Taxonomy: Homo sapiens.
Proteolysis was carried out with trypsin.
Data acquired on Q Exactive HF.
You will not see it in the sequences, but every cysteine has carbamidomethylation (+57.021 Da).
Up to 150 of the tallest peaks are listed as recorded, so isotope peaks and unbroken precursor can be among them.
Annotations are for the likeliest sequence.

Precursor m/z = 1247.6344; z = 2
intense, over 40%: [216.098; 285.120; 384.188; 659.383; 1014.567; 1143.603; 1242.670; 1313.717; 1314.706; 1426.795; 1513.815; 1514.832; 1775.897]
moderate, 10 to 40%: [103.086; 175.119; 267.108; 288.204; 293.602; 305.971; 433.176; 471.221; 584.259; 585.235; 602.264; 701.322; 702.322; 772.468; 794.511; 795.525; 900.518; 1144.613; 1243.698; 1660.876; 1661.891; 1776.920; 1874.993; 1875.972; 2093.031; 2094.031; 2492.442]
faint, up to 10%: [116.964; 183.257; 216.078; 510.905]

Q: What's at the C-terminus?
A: Arginine (R)

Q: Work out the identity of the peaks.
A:
175.119  y1
216.098  b2
285.120  b3-H2O
288.204  y2
384.188  b4-H2O
433.176  int(SMVD)
471.221  b5-H2O
602.264  b6-H2O
659.383  y6
701.322  b7-H2O
702.322  b7-NH3
772.468  y7
900.518  y8
1014.567  y9
1143.603  y10
1144.613  y10 13C
1242.670  y11
1313.717  y12
1426.795  y13
1513.815  y14
1514.832  y14 13C
1660.876  y15
1661.891  y15 13C
1775.897  y16
1874.993  y17
2093.031  y19
2094.031  y19 13C

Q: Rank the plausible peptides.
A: NTSVSMVDFSIAVENQLSGNLLR
Match confidence: 99%